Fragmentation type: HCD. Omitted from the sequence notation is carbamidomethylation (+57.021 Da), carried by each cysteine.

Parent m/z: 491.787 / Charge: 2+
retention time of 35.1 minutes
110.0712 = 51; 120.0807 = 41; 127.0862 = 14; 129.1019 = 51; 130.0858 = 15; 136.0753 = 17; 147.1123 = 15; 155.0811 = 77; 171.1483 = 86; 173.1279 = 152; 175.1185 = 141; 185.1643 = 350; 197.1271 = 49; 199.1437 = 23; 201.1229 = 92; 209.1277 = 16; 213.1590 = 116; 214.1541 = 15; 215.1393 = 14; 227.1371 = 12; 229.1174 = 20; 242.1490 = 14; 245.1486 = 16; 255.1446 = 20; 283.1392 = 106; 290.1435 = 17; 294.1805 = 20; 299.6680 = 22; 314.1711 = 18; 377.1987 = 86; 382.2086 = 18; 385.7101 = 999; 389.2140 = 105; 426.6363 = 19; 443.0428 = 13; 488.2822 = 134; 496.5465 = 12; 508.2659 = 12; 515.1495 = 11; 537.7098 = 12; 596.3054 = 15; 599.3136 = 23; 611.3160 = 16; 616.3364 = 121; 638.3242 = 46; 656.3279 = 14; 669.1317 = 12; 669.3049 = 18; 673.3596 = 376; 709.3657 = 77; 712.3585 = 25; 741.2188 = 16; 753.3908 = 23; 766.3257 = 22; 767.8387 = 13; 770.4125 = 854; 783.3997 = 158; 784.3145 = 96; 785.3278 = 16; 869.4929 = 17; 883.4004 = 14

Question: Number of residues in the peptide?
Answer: The peptide has 9 residues.

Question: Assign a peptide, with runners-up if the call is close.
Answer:
1. IVPGQVVDR | very strong

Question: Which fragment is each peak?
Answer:
175.1185: y(1) +R
290.1435: y(2) +D
389.2140: y(3) +V
488.2822: y(4) +V
616.3364: y(5) +Q
673.3596: y(6) +G
770.4125: y(7) +P
385.7101: y(7)^2
213.1590: b(2) +IV
599.3136: y(5)-17
299.6680: y(5)-18^2
656.3279: y(6)-17
753.3908: y(7)-17
377.1987: y(7)-17^2
185.1643: a(2)
127.0862: int. PG-28
155.0811: int. PG
171.1483: int. VV-28
197.1271: int. VP
199.1437: int. VV
283.1392: int. PGQ
314.1711: int. VVD
382.2086: int. VPGQ
596.3054: int. PGQVVD

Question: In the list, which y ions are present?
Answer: y1, y2, y3, y4, y5, y6 and y7.